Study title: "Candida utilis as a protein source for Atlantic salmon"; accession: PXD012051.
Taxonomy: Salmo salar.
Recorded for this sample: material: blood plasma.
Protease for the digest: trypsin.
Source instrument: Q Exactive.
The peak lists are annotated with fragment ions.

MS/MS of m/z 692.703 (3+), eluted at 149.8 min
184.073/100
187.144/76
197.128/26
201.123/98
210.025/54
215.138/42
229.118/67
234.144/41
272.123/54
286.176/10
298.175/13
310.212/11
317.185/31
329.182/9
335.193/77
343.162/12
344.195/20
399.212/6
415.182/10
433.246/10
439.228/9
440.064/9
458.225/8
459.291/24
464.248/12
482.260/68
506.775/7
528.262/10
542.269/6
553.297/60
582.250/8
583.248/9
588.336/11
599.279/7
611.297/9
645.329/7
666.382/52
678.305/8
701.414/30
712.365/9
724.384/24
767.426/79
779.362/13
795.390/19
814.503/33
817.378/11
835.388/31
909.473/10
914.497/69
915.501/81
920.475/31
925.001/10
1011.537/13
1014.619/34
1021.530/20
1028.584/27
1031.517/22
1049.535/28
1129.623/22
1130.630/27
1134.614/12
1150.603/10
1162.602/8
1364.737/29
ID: no peptide assigned
Measured neutral mass: 2075.087 Da